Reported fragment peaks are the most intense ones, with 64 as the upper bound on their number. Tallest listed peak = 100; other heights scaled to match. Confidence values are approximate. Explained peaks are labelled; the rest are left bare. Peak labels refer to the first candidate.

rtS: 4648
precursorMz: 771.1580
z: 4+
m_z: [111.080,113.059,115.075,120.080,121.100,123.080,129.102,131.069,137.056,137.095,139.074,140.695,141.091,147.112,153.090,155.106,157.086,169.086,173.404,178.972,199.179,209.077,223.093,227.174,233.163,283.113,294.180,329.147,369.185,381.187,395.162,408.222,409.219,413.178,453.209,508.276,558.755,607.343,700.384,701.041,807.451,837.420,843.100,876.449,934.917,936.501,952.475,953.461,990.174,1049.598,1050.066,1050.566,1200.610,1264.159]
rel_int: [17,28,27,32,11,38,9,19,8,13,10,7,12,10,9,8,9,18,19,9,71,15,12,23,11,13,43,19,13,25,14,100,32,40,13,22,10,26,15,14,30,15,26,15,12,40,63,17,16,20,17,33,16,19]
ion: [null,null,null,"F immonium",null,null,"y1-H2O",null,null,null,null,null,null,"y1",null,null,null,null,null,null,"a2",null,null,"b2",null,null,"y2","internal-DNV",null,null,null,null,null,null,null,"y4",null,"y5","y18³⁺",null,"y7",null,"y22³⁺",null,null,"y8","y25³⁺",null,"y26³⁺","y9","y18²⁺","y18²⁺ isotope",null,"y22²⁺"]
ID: LLDNVQANDPAREKFSSFIESIVVDFK
Assignment confidence: 0.90
Could also be: -
Theoretical neutral mass: 3080.5819 Da
Mass error: +6.8 ppm
Bonds covered: 11 of 26
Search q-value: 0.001
From protein: Transcription regulatory protein SNF12 (SNF12, P53628)
Taxon: Saccharomyces cerevisiae
Measured neutral mass: 3080.603 Da

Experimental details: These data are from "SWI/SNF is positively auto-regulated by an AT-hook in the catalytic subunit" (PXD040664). The sample was obtained from Saccharomyces cerevisiae. The sample: material: purified SWI/SNF complex bound to nucleosomes; treatment: BS3 crosslinking; dose: 115 uM BS3; time: 2 h crosslinking. Protein cleavage by trypsin. Spectra were recorded on LTQ Orbitrap Elite using HCD fragmentation.